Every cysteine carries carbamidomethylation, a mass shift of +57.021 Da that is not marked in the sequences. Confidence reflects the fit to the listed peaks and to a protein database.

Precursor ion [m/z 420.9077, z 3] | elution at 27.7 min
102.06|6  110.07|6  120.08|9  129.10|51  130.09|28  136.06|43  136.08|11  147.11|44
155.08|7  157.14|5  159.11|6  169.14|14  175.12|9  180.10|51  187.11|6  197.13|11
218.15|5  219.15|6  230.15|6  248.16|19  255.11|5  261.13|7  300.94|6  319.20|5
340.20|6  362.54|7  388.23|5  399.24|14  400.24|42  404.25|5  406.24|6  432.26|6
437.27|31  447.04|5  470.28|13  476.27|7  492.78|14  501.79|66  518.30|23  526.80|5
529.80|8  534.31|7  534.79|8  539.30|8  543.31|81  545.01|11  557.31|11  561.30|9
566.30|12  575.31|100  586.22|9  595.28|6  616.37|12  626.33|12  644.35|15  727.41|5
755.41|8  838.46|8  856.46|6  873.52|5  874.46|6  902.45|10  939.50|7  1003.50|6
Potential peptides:
  RLEASSVNGTVK: 95%
Modifications: none
Chemical formula: C52H93N17O19
Calculated mass: 1259.6834 Da
Intensity explained: 23%
Backbone bonds with an ion: 7 of 11
Observed mass: 1259.701 Da
Peak labels:
m/z 129.10: y1-H2O
m/z 147.11: y1
m/z 130.09: y1-NH3
m/z 518.30: y5
m/z 644.35: b6
m/z 399.24: b3
m/z 470.28: b4
m/z 626.33: b6-H2O
m/z 557.31: b5
m/z 539.30: b5-H2O
m/z 102.06: immonium E
m/z 404.25: y4

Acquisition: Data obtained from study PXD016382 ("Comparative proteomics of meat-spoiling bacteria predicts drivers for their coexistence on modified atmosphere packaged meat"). Sample conditions: material: bacterial cells; medium: meat simulation medium; time: exponential growth phase. Digestion of the proteins employed trypsin. Note that the data were acquired on Q Exactive HF-X with HCD fragmentation.